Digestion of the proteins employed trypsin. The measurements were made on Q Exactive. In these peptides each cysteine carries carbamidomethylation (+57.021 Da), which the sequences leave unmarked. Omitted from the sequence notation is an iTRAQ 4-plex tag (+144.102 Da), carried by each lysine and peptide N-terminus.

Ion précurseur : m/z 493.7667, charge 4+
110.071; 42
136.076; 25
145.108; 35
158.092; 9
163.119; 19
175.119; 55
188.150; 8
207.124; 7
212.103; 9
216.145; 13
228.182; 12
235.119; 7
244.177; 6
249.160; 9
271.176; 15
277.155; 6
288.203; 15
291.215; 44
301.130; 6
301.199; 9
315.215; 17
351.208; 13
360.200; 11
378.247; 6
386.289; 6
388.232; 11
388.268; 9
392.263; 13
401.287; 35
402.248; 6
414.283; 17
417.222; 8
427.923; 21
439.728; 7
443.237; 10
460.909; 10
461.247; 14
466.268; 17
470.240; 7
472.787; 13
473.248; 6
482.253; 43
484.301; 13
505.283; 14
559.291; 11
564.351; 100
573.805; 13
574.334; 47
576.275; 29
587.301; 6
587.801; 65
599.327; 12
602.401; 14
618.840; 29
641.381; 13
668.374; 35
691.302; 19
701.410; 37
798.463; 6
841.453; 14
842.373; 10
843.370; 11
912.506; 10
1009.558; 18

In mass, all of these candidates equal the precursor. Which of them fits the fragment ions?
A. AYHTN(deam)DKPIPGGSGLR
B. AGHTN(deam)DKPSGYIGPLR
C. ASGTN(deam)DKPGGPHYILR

C, which is ASGTN(deam)DKPGGPHYILR.

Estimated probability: 0.98
Matched peaks: 110.071 [imm(H)] | 136.076 [imm(Y)] | 145.108 [cleaved tag] | 158.092 [y1-NH3] | 175.119 [y1] | 188.150 [a1] | 207.124 [int. PH-CO] | 212.103 [int. PGG] | 216.145 [b1] | 235.119 [int. PH] | 249.160 [int. YI-CO] | 271.176 [y2-NH3] | 277.155 [int. YI] | 288.203 [y2] | 301.130 [int. HY] | 351.208 [y5++] | 360.200 [b3] | 388.232 [int. DK] | 401.287 [y3] | 427.923 [y10+++] | 443.237 [b4-H2O] | 461.247 [b4] | 466.268 [y11+++] | 470.240 [b12+++] | 473.248 [b7-H2O++] | 482.253 [b7++] | 484.301 [int. KPGG] | 505.283 [y9++] | 559.291 [b9++] | 564.351 [y4] | 576.275 [b5] | 587.801 [b10++] | 641.381 [y10++] | 691.302 [b6] | 701.410 [y5] | 798.463 [y6] | 912.506 [y8] | 1009.558 [y9]